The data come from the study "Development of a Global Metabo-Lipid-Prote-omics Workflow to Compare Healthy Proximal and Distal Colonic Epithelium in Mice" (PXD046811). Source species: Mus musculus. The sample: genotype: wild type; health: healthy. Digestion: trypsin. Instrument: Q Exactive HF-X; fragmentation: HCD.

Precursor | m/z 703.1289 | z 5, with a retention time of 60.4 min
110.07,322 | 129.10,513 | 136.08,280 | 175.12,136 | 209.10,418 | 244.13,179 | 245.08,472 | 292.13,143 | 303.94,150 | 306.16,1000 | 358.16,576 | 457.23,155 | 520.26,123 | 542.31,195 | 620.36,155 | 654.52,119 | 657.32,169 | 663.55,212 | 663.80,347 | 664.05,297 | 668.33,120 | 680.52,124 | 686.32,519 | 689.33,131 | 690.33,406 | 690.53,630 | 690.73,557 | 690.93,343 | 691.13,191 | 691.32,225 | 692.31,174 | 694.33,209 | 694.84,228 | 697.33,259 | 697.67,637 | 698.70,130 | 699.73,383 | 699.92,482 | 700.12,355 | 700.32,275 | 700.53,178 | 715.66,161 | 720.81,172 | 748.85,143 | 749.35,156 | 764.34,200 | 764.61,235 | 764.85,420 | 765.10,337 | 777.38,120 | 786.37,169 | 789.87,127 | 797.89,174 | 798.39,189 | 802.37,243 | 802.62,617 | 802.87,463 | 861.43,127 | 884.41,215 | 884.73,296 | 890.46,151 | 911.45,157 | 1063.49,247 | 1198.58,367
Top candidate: DELVKFEPGQSHAGVVQYSHNQM(+15.99)QEHVDMR [high, 90%]
Chemical formula: C149H227N45O50S2 | Calculated monoisotopic mass: 3510.6045 Da | Bond coverage: 13 of 29 | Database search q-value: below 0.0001 | Protein match: Collagen alpha-1(VI) chain (Col6a1, Q04857) | Stretches of unproven order: D1-E2, K5-E7, P8-H12, A13-V15, V16-Q17, H20-E25, V27-D28
Marked peaks:
mz,ion
306.16,y2+
690.53,p-CH4SO^5 isotope
358.16,b3+
690.73,p-CH4SO^5 2nd isotope
699.92,p-NH3^5 isotope
245.08,b2+
690.33,p-CH4SO^5
699.73,p-NH3^5
700.12,p-NH3^5 2nd isotope
690.93,p-CH4SO^5 3rd isotope
110.07,imm H
136.08,imm Y
700.32,p-NH3^5 3rd isotope
884.41,y23+++
764.34,y12++
797.89,b15++
720.81,y11++
657.32,y5+
715.66,y18+++
911.45,b17++
457.23,b4+
175.12,y1+
861.43,b7+
520.26,y4+